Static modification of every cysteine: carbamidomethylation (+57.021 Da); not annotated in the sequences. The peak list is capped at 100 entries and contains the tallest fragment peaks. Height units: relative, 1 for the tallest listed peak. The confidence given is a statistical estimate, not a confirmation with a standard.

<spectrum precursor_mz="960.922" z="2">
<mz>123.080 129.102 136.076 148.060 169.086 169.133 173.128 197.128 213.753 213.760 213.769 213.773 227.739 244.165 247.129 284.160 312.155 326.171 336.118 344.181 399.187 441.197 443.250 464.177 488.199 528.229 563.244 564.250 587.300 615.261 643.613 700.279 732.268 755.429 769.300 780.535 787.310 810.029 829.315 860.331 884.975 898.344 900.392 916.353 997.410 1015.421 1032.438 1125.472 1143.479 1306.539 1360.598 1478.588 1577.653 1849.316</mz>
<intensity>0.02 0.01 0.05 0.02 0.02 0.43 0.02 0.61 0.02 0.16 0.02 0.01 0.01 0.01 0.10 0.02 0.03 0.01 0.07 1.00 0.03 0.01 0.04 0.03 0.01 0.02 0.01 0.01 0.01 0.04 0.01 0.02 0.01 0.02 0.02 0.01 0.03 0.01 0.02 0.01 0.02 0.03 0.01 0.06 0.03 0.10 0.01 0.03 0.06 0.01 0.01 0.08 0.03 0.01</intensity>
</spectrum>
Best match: SPVDESGDEVQYGDVPVE, probability 0.99
Molecular formula: C81H121N19O35
Monoisotopic mass: 1919.8272 Da
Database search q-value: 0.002
Taxon: Homo sapiens
Precursor neutral mass: 1919.829 Da
Cleavage: one end was not made by the enzyme
Stretches of unproven order: S1-V3, G7-D8, G13-D14
Interpreted peaks: 136.076 = Imm-Y, 148.060 = y1, 169.133 = internal PV-CO, 197.128 = internal PV, 247.129 = y2, 284.160 = b3, 312.155 = internal PVD, 326.171 = y3-H2O, 336.118 = internal YGD, 344.181 = y3, 399.187 = b4, 441.197 = internal PVDE, 443.250 = y4, 464.177 = internal QYGD, 528.229 = b5, 615.261 = b6, 769.300 = b8-H2O, 787.310 = b8, 898.344 = b9-H2O, 916.353 = b9, 997.410 = b10-H2O, 1015.421 = b10, 1125.472 = b11-H2O, 1143.479 = b11, 1306.539 = b12, 1478.588 = b14, 1577.653 = b15

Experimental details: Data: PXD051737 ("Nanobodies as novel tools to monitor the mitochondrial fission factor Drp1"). Sample: Homo sapiens. Experimental condition: strain: U2OS; material: cell lysate pull-down (bound fraction); extract: nanotrap immunoprecipitation. The protease here was trypsin. Acquired on Q Exactive HF. Note that fragments of known charge are reported as if singly charged.